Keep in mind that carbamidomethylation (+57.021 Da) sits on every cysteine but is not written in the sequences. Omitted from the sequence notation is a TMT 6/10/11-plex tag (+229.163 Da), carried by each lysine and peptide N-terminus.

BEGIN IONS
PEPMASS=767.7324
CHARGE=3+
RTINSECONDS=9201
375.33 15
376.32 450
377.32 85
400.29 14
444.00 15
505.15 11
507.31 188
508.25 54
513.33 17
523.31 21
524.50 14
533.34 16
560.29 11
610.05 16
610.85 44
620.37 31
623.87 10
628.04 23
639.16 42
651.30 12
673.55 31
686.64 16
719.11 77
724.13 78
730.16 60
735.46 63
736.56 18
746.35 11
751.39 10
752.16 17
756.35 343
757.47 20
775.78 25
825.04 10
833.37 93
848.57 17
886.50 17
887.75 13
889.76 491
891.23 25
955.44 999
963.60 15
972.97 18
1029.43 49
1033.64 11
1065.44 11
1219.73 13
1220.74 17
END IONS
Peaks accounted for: 376.32 = y1, 377.32 = y1 13C, 523.31 = y2, 610.85 = b9^2, 775.78 = b12^2, 833.37 = b13^2, 889.76 = b14^2
First choice: LGIN[Deamidated]CVFDAGCLDLM[Oxidation]K, probability 55%; or LGINCVFDAGCLDLM[Oxidation]K selected as M+1, probability 10%; or anything else, probability 35%
The 1 Da shift has two readings: isotope or deamidation.

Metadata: Taxon: Paratrimastix pyriformis. Protease: trypsin. MS2 spectra: CID, acquired on Orbitrap Fusion. MS2 resolution: low (0.5 m/z tolerance).